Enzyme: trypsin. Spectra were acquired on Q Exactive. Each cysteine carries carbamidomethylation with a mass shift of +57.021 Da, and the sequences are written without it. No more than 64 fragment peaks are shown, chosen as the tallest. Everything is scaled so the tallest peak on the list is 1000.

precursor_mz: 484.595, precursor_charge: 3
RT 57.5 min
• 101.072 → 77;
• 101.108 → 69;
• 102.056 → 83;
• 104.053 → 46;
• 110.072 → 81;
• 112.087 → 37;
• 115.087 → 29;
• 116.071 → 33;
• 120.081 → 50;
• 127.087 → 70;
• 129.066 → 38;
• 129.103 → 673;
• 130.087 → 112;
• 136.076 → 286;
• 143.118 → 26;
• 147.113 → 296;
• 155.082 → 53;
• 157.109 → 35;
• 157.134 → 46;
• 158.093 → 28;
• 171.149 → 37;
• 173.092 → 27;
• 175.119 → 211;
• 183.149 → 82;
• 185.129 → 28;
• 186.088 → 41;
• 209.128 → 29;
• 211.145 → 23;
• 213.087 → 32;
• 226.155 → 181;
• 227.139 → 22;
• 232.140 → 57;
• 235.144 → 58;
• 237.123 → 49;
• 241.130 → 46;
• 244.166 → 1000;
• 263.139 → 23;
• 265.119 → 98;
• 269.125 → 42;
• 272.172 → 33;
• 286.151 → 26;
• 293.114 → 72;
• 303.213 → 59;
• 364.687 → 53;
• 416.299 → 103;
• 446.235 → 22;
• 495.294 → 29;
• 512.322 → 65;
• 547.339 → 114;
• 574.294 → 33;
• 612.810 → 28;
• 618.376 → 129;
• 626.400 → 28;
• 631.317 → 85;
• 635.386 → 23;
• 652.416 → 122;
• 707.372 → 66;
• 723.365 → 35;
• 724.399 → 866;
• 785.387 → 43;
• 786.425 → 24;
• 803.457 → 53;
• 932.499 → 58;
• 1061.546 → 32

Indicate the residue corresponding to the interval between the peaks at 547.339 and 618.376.
The gap amounts to 71.037; the matching residue is alanine (A) at residue mass 71.037.

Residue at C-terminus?
Arginine, written R.

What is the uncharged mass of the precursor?
That works out to 1450.763 Da: (m/z − 1.00728) × 3.

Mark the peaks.
175.12,y1
303.21,y2
416.30,y3
547.34,y4
618.38,y5
803.46,y7
932.50,y8
1061.55,y9
612.81,y10^2
157.11,y1-H2O
158.09,y1-NH3
786.43,y7-NH3
211.15,b2-NH3
101.11,a1
101.07,imm(Q)
102.06,imm(E)
104.05,imm(M)
112.09,imm(R-NH3)
136.08,imm(Y)

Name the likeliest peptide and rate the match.
KVYEEGQAMLKR
Chance of being right: 99%
Alternative assignments: none in contention

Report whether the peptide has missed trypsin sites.
The chain stayed uncut after K1 and K11, which makes 2.

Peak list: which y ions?
y1, y2, y3, y4, y5, y7, y8, y9 and y10.